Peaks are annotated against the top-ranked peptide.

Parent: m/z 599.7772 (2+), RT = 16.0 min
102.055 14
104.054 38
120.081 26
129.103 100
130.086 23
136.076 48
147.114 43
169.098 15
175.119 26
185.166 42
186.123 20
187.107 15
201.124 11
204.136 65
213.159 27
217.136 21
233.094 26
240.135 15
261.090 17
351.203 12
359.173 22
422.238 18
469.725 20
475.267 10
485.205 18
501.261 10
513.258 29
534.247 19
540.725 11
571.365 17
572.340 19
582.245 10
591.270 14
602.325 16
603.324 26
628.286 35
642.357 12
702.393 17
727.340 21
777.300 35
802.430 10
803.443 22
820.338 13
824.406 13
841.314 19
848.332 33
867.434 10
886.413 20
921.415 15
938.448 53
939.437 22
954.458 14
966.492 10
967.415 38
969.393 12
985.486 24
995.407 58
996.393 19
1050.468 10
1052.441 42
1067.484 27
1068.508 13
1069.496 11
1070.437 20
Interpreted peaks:
- 102.055: Imm-E
- 104.054: Imm-M
- 120.081: Imm-F
- 129.103: y(1)-H2O
- 130.086: y(1)-NH3
- 147.114: y(1)
- 186.123: y(2)-H2O
- 187.107: y(2)-NH3
- 204.136: y(2)
- 233.094: a(2)
- 261.090: b(2)
- 351.203: y(3)
- 422.238: y(4)
- 469.725: y(8)(2+)
- 534.247: y(9)(2+)
- 777.300: b(6)
- 820.338: a(7)
- 824.406: y(7)
- 848.332: b(7)
- 921.415: y(8)-NH3
- 938.448: y(8)
- 967.415: a(8)
- 995.407: b(8)
- 1050.468: y(9)-NH3
- 1052.441: b(9)
- 1067.484: y(9)
Peptide call: MENMRDAFGK - 0.99
Theoretical neutral mass: 1197.5271 Da
Error: +10.7 ppm
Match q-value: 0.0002
From protein: Transketolase (C3Y92_20370, A0A4P6I673)
Position in protein: 1-10
Neutral mass: 1197.540 Da
Order not fixed by the main ion series: M4-D6

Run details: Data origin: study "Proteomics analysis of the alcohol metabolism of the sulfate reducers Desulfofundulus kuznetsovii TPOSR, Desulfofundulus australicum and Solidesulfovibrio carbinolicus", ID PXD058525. Cleaved with trypsin. Instrument: Orbitrap Exploris 480 (fragmentation by HCD).